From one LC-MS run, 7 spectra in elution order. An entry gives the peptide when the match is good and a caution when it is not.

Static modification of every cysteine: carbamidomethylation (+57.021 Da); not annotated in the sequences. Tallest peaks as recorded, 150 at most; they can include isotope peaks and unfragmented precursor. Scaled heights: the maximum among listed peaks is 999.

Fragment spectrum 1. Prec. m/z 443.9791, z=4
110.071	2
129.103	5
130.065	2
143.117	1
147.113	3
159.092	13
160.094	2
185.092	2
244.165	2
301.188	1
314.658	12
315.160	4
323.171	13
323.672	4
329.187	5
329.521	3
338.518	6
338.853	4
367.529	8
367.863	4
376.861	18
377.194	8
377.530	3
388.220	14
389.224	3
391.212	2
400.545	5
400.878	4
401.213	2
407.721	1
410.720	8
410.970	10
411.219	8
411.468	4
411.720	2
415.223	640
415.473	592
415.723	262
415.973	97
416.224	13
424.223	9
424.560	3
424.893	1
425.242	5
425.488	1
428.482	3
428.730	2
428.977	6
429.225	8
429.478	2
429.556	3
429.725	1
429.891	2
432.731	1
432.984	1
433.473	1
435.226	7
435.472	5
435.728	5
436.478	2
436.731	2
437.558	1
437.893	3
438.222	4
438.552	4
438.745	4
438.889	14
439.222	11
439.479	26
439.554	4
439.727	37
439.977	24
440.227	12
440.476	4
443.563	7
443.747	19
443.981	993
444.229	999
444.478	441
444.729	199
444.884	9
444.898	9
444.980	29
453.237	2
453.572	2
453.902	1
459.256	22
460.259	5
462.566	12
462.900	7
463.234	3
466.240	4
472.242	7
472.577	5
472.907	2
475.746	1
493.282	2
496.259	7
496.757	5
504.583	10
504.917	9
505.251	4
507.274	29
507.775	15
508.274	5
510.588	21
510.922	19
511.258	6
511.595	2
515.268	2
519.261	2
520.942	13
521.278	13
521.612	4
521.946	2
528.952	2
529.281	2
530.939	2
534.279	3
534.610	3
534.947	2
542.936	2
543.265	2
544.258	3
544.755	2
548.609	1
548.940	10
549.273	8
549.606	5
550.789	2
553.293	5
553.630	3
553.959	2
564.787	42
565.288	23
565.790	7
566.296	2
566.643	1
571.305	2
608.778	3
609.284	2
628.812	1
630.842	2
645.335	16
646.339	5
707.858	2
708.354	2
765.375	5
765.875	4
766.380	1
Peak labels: 110.071 Imm-H, 129.103 y1-H2O, 147.113 y1, 159.092 Imm-W, 160.094 Imm-W M+1, 185.092 a2, 244.165 y2, 301.188 y3, 314.658 y6-NH3^2, 315.160 y6-NH3^2 M+1, 323.171 y6^2, 323.672 y6^2 M+1, 376.861 b11^3, 377.194 b11^3 M+1, 377.530 b11^3 M+2, 388.220 y4, 389.224 y4 M+1, 415.223 y16^4, 415.473 y16^4 M+1, 415.723 y16^4 M+2, 415.973 y16^4 M+3, 438.889 b12^3, 439.222 b12^3 M+1, 439.479 prec-H2O^4, 439.554 b12^3 M+2, 439.727 prec-NH3^4, 439.977 prec-NH3^4 M+1, 440.227 prec-NH3^4 M+2, 440.476 prec-NH3^4 M+3, 443.981 prec^4, 444.229 prec^4 M+1, 444.478 prec^4 M+2, 444.729 prec^4 M+3, 459.256 y5, 460.259 y5 M+1, 462.566 b13^3, 462.900 b13^3 M+1, 463.234 b13^3 M+2, 475.746 y9^2, 496.259 b10^2, 496.757 b10^2 M+1, 510.588 b15^3, 510.922 b15^3 M+1, 511.258 b15^3 M+2, 511.595 b15^3 M+3, 520.942 y15^3, 521.278 y15^3 M+1, 521.612 y15^3 M+2, 521.946 y15^3 M+3, 542.936 b16^3, 543.265 b16^3 M+1, 553.293 y16^3, 553.630 y16^3 M+1, 564.787 b11^2, 565.288 b11^2 M+1, 565.790 b11^2 M+2, 566.296 b11^2 M+3, 645.335 y6, 646.339 y6 M+1, 765.375 b15^2, 765.875 b15^2 M+1, 766.380 b15^2 M+2
Proposed peptide: DPGRSPGRPAHWASGPK (confidence 0.90)
Modifications: none | Elemental formula: C77H117N27O22 | Mass error: +0.4 ppm | Explained intensity: 92%

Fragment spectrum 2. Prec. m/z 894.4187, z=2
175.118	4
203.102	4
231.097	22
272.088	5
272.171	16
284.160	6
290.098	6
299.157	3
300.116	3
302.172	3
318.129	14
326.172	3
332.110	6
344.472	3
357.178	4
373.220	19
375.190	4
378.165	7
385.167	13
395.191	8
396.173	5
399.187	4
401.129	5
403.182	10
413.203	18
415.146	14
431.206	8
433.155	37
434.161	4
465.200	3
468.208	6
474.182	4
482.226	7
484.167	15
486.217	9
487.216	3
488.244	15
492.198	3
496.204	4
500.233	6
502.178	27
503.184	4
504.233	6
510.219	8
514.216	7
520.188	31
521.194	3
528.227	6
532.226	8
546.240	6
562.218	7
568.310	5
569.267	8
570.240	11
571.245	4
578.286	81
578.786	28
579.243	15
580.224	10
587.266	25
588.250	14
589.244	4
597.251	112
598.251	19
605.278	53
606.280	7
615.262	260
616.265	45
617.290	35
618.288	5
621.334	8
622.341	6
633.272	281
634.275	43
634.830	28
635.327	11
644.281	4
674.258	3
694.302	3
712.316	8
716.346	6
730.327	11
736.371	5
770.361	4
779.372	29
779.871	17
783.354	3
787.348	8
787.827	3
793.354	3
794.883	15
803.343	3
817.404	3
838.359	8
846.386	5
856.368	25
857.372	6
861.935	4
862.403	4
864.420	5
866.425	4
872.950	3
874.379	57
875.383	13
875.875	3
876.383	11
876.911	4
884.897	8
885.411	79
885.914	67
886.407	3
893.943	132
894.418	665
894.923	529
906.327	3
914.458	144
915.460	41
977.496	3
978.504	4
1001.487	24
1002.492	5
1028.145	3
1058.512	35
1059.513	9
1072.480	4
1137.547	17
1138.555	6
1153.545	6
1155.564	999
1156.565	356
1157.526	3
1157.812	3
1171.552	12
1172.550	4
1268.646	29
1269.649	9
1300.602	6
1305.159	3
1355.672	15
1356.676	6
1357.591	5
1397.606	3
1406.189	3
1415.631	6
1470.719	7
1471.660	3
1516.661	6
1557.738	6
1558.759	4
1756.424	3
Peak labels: 175.118 y1, 203.102 a2, 231.097 b2, 272.088 SDS-H2O internal, 272.171 y2, 290.098 SDS internal, 300.116 b3-H2O, 318.129 b3, 332.110 ESD internal, 373.220 y3, 403.182 SDSL internal, 413.203 DSLP internal, 415.146 b4-H2O, 433.155 b4, 434.161 b4 M+1, 488.244 y4, 502.178 b5-H2O, 503.184 b5-H2O M+1, 520.188 b5, 521.194 b5 M+1, 578.286 y11^2, 578.786 y11^2 M+1, 605.278 a6, 606.280 a6 M+1, 615.262 b6-H2O, 616.265 b6-H2O M+1, 617.290 y5, 618.288 y5 M+1, 633.272 b6, 634.275 b6 M+1, 634.830 y12^2, 635.327 y12^2 M+1, 712.316 b7-H2O, 730.327 b7, 770.361 y15-H2O^2, 779.372 y15^2, 779.871 y15^2 M+1, 787.348 b8, 817.404 y7, 846.386 a9, 856.368 b9-H2O, 857.372 b9-H2O M+1, 874.379 b9, 875.383 b9 M+1, 876.383 b9 M+2, 885.411 prec-H2O^2, 885.914 prec-H2O^2 M+1, 894.418 prec^2, 894.923 prec^2 M+1, 914.458 y8, 915.460 y8 M+1, 1001.487 y9, 1002.492 y9 M+1, 1058.512 y10, 1059.513 y10 M+1, 1072.480 b11, 1137.547 y11-H2O, 1138.555 y11-H2O M+1, 1153.545 b12-H2O, 1155.564 y11, 1156.565 y11 M+1, 1171.552 b12, 1172.550 b12 M+1, 1268.646 y12, 1269.649 y12 M+1, 1355.672 y13, 1356.676 y13 M+1, 1397.606 b14-H2O, 1470.719 y14, 1516.661 b15, 1557.738 y15
Proposed peptide: TESDSLPGSPTVEDTPR (confidence 0.99)
Modifications: none | Elemental formula: C73H118N20O32 | Mass error: +0.4 ppm | Explained intensity: 86%

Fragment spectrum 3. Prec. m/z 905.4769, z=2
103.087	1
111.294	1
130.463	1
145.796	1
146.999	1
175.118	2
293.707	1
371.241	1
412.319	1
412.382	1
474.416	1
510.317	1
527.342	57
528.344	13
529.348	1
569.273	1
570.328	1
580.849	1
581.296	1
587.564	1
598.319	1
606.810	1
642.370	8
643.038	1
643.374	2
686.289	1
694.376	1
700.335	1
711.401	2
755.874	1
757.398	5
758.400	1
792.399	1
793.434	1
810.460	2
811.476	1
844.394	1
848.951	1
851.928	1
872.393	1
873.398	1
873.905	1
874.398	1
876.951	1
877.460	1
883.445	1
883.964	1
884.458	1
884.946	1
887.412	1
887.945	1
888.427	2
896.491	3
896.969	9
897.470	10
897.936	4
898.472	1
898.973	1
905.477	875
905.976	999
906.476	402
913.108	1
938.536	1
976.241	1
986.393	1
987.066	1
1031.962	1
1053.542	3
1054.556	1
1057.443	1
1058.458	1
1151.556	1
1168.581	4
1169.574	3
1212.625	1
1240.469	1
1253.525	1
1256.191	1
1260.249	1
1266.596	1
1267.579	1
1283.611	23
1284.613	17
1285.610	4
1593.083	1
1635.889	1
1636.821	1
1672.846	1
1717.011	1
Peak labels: 175.118 y1, 510.317 y4-NH3, 527.342 y4, 528.344 y4 M+1, 529.348 y4 M+2, 570.328 a6, 581.296 b6-NH3, 598.319 b6, 606.810 y10^2, 642.370 y5, 643.374 y5 M+1, 694.376 b7-NH3, 711.401 b7, 757.398 y6, 758.400 y6 M+1, 792.399 y14^2, 793.434 b8-NH3, 810.460 b8, 848.951 y15^2, 896.969 prec-NH3^2, 897.470 prec-NH3^2 M+1, 905.477 prec^2, 905.976 prec^2 M+1, 906.476 prec^2 M+2, 938.536 b9, 1053.542 b10, 1151.556 b11-NH3, 1168.581 b11, 1169.574 b11 M+1, 1212.625 y10, 1266.596 b12-NH3, 1283.611 b12, 1284.613 b12 M+1, 1285.610 b12 M+2
Proposed peptide: ILANGEIVQDDDPRVR (confidence 0.99)
Modifications: none | Elemental formula: C76H128N24O27 | Mass error: +0.6 ppm | Explained intensity: 98%

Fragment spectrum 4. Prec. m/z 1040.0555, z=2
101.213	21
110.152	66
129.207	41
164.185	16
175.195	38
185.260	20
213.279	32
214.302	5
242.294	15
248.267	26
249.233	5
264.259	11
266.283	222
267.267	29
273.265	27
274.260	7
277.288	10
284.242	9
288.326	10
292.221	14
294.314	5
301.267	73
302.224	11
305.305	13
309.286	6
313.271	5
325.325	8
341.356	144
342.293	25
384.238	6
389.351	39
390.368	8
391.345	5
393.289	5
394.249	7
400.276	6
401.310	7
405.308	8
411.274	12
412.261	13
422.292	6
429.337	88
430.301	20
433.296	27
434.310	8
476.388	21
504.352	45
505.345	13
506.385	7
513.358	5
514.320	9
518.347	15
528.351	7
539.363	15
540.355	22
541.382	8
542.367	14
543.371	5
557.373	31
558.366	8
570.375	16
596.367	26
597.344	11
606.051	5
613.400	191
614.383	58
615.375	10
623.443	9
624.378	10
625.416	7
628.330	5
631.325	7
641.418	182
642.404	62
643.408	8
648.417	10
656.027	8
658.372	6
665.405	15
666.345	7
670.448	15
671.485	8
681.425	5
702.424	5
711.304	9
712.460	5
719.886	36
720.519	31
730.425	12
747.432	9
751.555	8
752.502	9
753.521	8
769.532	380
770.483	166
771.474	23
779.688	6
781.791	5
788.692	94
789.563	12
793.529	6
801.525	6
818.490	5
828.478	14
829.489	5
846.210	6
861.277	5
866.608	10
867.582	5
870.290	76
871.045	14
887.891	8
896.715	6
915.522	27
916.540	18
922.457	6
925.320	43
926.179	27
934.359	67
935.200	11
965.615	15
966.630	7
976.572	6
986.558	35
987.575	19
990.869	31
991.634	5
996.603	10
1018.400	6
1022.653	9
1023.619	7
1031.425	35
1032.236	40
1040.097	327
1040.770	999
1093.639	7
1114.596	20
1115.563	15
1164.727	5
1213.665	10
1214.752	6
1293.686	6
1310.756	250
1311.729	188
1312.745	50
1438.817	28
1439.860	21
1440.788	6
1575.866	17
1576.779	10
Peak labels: 719.886 y12^2
Proposed peptide: VLQYHKPVQASYFETLR (confidence 0.60)

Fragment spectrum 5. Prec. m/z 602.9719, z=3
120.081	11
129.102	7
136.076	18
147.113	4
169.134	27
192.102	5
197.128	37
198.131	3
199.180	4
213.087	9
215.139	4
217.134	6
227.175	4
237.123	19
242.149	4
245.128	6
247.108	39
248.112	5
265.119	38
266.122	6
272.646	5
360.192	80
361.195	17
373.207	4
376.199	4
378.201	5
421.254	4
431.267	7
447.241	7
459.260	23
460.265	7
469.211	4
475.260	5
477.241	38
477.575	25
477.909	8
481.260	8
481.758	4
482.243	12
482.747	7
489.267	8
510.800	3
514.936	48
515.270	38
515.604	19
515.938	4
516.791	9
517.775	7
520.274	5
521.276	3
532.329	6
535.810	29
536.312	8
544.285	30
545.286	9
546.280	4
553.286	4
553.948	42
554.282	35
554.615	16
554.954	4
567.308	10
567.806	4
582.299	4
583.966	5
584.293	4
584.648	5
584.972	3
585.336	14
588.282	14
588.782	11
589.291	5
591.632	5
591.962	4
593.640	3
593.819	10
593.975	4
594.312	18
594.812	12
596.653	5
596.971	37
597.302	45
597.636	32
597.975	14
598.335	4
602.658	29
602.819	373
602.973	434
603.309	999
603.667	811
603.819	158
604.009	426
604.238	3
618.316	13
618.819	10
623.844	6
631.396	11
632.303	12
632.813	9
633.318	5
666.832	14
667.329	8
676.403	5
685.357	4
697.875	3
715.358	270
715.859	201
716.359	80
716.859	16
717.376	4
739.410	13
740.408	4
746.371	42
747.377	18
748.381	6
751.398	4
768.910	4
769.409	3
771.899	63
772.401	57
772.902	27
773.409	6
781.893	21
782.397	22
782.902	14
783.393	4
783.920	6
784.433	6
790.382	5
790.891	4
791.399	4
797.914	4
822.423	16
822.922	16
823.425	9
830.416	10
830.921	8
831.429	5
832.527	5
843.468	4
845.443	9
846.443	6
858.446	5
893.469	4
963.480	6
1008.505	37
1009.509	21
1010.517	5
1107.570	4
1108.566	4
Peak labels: 120.081 Imm-F, 136.076 Imm-Y, 197.128 TL-H2O internal, 198.131 TL-H2O internal M+1, 215.139 TL internal, 217.134 FP-CO internal, 237.123 a2, 245.128 FP internal, 247.108 b2-H2O, 248.112 b2-H2O M+1, 265.119 b2, 266.122 b2 M+1, 360.192 b3-H2O, 361.195 b3-H2O M+1, 378.201 b3, 475.260 b4, 477.241 y13^3, 477.575 y13^3 M+1, 477.909 y13^3 M+2, 481.260 y8^2, 481.758 y8^2 M+1, 514.936 y14^3, 515.270 y14^3 M+1, 515.604 y14^3 M+2, 515.938 y14^3 M+3, 532.329 y4, 596.971 prec-H2O^3, 597.302 prec-NH3^3, 597.636 prec-NH3^3 M+1, 597.975 prec-NH3^3 M+2, 602.973 prec^3, 666.832 y12^2, 667.329 y12^2 M+1, 715.358 y13^2, 715.859 y13^2 M+1, 716.359 y13^2 M+2, 716.859 y13^2 M+3, 771.899 y14^2, 772.401 y14^2 M+1, 772.902 y14^2 M+2, 773.409 y14^2 M+3, 822.423 y15^2, 822.922 y15^2 M+1, 823.425 y15^2 M+2
Proposed peptide: YTLPGAQDAKDDFPLR (confidence 0.90)
Modifications: none | Elemental formula: C81H123N21O26 | Mass error: -0.5 ppm | Explained intensity: 33%

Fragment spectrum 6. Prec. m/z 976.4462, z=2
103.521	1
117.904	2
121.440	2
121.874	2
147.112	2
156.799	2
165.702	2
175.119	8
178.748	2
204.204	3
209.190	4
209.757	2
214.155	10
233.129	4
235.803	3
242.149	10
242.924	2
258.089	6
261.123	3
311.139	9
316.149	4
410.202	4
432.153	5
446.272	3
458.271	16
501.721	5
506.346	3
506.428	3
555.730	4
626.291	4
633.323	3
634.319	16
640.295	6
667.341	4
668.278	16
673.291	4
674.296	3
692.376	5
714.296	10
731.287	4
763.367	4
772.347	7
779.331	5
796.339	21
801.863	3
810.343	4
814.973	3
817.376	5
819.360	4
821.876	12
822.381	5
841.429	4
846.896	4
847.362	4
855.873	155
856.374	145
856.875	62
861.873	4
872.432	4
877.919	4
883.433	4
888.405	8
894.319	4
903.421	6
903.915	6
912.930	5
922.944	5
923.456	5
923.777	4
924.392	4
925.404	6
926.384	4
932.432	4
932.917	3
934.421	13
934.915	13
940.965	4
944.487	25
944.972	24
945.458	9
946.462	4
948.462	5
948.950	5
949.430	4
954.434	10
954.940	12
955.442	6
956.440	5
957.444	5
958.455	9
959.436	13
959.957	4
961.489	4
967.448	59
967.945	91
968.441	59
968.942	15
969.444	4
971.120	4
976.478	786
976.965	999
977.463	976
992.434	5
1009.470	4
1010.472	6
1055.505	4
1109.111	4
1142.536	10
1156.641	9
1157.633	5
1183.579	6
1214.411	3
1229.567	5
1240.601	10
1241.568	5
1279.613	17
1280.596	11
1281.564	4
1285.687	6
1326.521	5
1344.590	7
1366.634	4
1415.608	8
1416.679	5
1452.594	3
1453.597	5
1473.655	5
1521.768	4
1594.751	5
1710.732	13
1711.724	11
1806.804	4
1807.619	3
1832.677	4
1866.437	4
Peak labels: 175.119 y1, 214.155 a2, 242.149 b2, 258.089 PC internal, 432.153 PCSS internal, 458.271 y4, 640.295 y11^2, 673.291 b6, 674.296 b6 M+1, 692.376 y6, 810.343 b8-NH3, 847.362 y15-NH3^2, 855.873 y15^2, 856.374 y15^2 M+1, 856.875 y15^2 M+2, 903.421 y16-H2O^2, 903.915 y16-H2O^2 M+1, 948.462 y8-NH3, 967.448 prec-H2O^2, 967.945 prec-NH3^2, 968.441 prec-NH3^2 M+1, 968.942 prec-NH3^2 M+2, 969.444 prec-NH3^2 M+3, 1279.613 y11, 1366.634 y12, 1710.732 y15, 1711.724 y15 M+1, 1806.804 y16-NH3
Proposed peptide: QIPCSSPGCCLSFPSVR (confidence 0.90)
Modifications: only the fixed ones | Elemental formula: C81H130N24O26S3 | Mass error: +1.4 ppm | Explained intensity: 18%

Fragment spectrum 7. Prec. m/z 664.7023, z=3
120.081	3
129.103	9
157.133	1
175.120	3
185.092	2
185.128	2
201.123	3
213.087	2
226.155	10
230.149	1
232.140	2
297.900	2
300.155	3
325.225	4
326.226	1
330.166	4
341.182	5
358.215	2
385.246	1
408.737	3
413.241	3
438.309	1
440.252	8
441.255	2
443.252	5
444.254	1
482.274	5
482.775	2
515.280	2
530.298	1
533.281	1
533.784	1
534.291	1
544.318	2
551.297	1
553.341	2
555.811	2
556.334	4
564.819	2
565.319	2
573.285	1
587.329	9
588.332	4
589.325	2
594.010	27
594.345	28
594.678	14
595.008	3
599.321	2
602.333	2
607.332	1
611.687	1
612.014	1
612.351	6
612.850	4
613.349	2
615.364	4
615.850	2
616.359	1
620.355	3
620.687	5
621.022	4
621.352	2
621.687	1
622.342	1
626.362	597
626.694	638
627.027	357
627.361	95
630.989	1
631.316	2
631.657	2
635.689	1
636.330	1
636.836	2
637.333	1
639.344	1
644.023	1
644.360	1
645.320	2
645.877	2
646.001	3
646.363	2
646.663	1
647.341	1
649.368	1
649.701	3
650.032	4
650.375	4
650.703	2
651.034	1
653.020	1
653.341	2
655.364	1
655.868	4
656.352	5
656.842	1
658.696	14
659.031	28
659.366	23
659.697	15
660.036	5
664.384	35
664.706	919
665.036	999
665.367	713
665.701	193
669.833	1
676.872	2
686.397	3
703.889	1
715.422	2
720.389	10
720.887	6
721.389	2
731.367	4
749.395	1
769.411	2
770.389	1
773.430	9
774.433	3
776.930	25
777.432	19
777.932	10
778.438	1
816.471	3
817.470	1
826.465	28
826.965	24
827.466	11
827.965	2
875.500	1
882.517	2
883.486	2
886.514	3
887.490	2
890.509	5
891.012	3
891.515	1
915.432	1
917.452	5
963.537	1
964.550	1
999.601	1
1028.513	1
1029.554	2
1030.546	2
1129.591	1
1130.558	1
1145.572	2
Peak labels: 120.081 Imm-F, 175.120 y1, 185.092 a2, 213.087 b2, 341.182 b3, 358.215 y6^2, 408.737 y7^2, 440.252 b4, 441.255 b4 M+1, 482.274 y8^2, 482.775 y8^2 M+1, 553.341 b5, 555.811 y9^2, 587.329 y5, 588.332 y5 M+1, 594.010 y15^3, 594.345 y15^3 M+1, 594.678 y15^3 M+2, 595.008 y15^3 M+3, 612.351 y10^2, 612.850 y10^2 M+1, 613.349 y10^2 M+2, 626.362 y16^3, 626.694 y16^3 M+1, 627.027 y16^3 M+2, 627.361 y16^3 M+3, 639.344 b11^2, 658.696 prec-H2O^3, 659.031 prec-NH3^3, 659.366 prec-NH3^3 M+1, 659.697 prec-NH3^3 M+2, 660.036 prec-NH3^3 M+3, 664.706 prec^3, 665.036 prec^3 M+1, 665.367 prec^3 M+2, 665.701 prec^3 M+3, 676.872 y11^2, 715.422 y6, 720.389 y12^2, 720.887 y12^2 M+1, 721.389 y12^2 M+2, 769.411 b7, 776.930 y13^2, 777.432 y13^2 M+1, 777.932 y13^2 M+2, 778.438 y13^2 M+3, 816.471 y7, 817.470 y7 M+1, 826.465 y14^2, 826.965 y14^2 M+1, 827.466 y14^2 M+2, 827.965 y14^2 M+3, 890.509 y15^2, 891.012 y15^2 M+1, 891.515 y15^2 M+2, 963.537 y8
Proposed peptide: DPKVISELFFTKGNQLR (confidence 0.90)
Modifications: none | Elemental formula: C91H146N24O26 | Mass error: +0.5 ppm | Explained intensity: 95%

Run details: The sample: run type: standard. Precursors were fragmented using HCD. The peptides are synthetic standards.